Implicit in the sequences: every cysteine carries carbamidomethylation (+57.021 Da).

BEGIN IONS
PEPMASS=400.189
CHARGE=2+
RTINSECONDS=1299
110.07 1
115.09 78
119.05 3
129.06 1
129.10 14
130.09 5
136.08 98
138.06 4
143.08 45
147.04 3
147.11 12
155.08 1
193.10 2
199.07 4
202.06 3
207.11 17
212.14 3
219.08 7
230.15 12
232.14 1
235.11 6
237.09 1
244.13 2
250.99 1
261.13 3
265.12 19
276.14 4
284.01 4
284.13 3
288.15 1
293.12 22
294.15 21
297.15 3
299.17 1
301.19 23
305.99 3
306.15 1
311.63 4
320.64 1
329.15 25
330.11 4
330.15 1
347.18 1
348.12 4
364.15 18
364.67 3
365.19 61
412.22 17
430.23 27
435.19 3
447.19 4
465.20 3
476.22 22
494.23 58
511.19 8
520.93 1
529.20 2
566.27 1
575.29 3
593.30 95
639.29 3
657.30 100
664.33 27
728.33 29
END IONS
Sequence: AAYEAM(ox)K
Confidence: 99%
Alternatives: none
Modifications: oxidation on M6; Formula: C34H54N8O12S; Explained intensity: 92%; Bond coverage: 6 of 6; Protein match: Spermatogenesis-associated protein 13 (SPATA13, Q96N96); Position in protein: 409-415; Organism: Homo sapiens; Precursor neutral mass: 798.363 Da; Residues the ladder does not order: none
Peaks accounted for: 115.09 (a2) | 129.10 (y1-H2O) | 130.09 (y1-NH3) | 136.08 (immonium Y) | 143.08 (b2) | 147.11 (y1) | 207.11 (internal-AY-CO) | 219.08 (internal-AM(ox)) | 230.15 (y2-CH4SO) | 235.11 (internal-AY) | 265.12 (internal-YE-CO) | 276.14 (y2-H2O) | 293.12 (internal-YE) | 294.15 (y2) | 297.15 (y5-CH4SO++) | 301.19 (y3-CH4SO) | 306.15 (b3) | 320.64 (y5-NH3++) | 329.15 (y5++) | 330.11 (internal-EAM(ox)-H2O) | 347.18 (y3-H2O) | 348.12 (internal-EAM(ox)) | 364.15 (internal-AYE) | 364.67 (y6++) | 365.19 (y3) | 430.23 (y4-CH4SO) | 435.19 (b4) | 476.22 (y4-H2O) | 494.23 (y4) | 511.19 (internal-YEAM(ox)) | 593.30 (y5-CH4SO) | 639.29 (y5-H2O) | 657.30 (y5) | 664.33 (y6-CH4SO) | 728.33 (y6)

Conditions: Species of origin: Homo sapiens. Protease: trypsin. Ions fragmented via HCD.